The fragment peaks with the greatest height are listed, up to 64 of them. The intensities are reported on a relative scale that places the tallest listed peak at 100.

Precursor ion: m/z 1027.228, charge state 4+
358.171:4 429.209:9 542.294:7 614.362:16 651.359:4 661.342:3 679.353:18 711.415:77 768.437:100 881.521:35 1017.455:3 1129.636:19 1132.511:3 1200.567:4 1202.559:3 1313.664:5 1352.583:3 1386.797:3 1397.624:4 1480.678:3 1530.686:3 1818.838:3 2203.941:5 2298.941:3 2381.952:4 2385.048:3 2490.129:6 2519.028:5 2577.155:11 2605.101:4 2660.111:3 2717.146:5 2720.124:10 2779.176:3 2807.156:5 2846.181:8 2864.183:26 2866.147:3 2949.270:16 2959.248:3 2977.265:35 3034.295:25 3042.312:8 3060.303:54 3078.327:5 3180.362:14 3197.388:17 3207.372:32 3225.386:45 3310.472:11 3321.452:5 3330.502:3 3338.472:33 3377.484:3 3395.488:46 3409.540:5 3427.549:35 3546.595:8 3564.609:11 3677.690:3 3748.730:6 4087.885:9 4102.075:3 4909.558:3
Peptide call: TGAQAIHPGYGFLSESSDFAQLC[+57.0215]EDSGLTFIGPPASAIR plus a calcium ion in place of two protons (+37.947 Da), site not determined
Estimated confidence: 0.90
Ions assigned:
- 358.17: b4
- 429.21: b5
- 542.29: b6
- 614.36: y6
- 651.36: a7
- 661.34: b7-H2O
- 679.35: b7
- 711.42: y7
- 768.44: y8
- 881.52: y9
- 1129.64: y11
- 1313.66: b13
- 1818.84: b18
- 2490.13: y23
- 2577.16: y24
- 2605.10: b24
- 2720.12: b25
- 2779.18: a26
- 2807.16: b26
- 2846.18: b27-H2O
- 2864.18: b27
- 2949.27: a28
- 2959.25: b28-H2O
- 2977.27: b28
- 3060.30: b29-H2O
- 3078.33: b29
- 3197.39: a30
- 3207.37: b30-H2O
- 3225.39: b30
- 3310.47: a31
- 3321.45: b31-NH3
- 3330.50: y31
- 3338.47: b31
- 3377.48: b32-H2O
- 3395.49: b32
- 3409.54: y32-H2O
- 3427.55: y32
- 3546.60: y33-H2O
- 3564.61: y33
- 3677.69: y34
- 3748.73: y35

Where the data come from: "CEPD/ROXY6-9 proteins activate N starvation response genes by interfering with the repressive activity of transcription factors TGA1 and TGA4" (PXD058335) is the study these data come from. Biological source: Arabidopsis thaliana. The sample was digested using trypsin. Spectra were acquired on Q Exactive HF. Where isotope peaks gave a fragment's charge, it was converted to its singly charged m/z.